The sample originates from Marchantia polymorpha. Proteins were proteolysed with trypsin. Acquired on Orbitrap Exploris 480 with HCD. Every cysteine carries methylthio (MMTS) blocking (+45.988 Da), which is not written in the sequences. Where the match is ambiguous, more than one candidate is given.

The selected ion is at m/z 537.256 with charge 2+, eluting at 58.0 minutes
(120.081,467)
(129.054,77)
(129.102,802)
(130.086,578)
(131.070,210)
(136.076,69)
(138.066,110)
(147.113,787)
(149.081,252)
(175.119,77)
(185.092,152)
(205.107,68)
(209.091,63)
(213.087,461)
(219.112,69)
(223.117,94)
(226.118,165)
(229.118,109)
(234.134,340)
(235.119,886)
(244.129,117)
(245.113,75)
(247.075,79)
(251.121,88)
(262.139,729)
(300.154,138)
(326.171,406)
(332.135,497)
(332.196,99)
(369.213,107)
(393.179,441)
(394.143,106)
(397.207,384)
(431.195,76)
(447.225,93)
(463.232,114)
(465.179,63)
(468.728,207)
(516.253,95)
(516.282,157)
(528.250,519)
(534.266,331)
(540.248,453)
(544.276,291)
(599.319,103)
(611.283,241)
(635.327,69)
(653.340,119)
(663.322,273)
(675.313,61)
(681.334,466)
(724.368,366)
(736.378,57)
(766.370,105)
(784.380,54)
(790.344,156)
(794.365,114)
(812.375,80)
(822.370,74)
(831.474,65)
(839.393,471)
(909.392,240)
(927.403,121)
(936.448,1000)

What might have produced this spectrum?
HPDLAFMDK
Confidence: 0.99

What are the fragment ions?
y1 147.113 | y2 262.139 | y3 393.179 | y4 540.248 | y5 611.283 | y6 724.368 | y7 839.393 | y8 936.448 | y8^2 468.728 | b2 235.119 | b4 463.232 | b5 534.266 | b6 681.334 | b7 812.375 | b8 927.403 | y1-H2O 129.102 | y1-NH3 130.086 | y2-H2O 244.129 | y2-NH3 245.113 | y7-NH3 822.370 | b3-H2O 332.135 | b5-H2O 516.253 | b6-H2O 663.322 | b7-H2O 794.365 | b8-H2O 909.392 | a6 653.340 | a7 784.380 | precursor-H2O^2 528.250 | int. PD-CO 185.092 | int. PD 213.087 | int. AF 219.112 | int. DL 229.118 | int. MD 247.075 | int. DLA 300.154 | int. PDL 326.171 | int. LAF 332.196 | int. FMD 394.143 | int. PDLA 397.207 | int. DLAF 447.225 | int. AFMD 465.179 | int. PDLAF 544.276 | int. PDLAFM 675.313 | immonium F 120.081

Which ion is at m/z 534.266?
The peak at m/z 534.266 is assigned to b5, which represents the first 5 residues (HPDLA), charge 1+.

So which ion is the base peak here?
What appears at m/z 936.448 is y8, namely the last 8 residues (PDLAFMDK), charge 1+.

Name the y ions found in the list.
y1, y2, y3, y4, y5, y6, y7 and y8.

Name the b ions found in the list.
b2, b4, b5, b6, b7 and b8.